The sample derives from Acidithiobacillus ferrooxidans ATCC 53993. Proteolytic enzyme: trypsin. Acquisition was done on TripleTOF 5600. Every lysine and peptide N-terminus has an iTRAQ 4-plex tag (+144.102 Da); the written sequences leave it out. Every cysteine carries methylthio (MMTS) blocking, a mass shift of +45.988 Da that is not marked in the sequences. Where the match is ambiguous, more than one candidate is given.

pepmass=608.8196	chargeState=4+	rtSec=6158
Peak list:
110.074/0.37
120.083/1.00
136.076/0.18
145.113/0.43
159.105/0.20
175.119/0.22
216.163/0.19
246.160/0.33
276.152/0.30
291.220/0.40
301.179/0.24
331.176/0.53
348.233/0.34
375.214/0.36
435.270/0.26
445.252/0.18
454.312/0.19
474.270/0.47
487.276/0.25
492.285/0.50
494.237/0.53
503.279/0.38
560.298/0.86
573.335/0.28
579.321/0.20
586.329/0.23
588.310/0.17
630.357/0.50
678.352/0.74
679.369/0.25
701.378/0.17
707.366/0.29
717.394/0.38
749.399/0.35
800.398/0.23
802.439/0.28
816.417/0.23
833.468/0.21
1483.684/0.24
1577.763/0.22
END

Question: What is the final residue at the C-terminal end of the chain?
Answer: Arginine [R].

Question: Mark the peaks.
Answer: 175.119 = y1+, 246.160 = y2+, 474.270 = y4+, 573.335 = y5+, 630.357 = y6+, 701.378 = y17+++, 331.176 = b2+, 494.237 = b3+, 678.352 = b5+, 749.399 = b6+, 110.074 = Imm-H, 136.076 = Imm-Y

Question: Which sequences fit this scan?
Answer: ADYLAAVHKNMNWGVVEAR
Match confidence: very strong

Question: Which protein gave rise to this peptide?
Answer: superoxide dismutase (DN052_16265, A0A2W1KBL1), residues 174 to 192.

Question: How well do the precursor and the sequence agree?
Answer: The theoretical value, m/z 608.8241, yields a relative error of -7.4 ppm.

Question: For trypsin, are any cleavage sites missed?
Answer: 1 altogether: after K9.

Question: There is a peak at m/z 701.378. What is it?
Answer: Peak m/z 701.378 -> y17+++: the last 17 residues (YLAAVHKNMNWGVVEAR), charge 3+.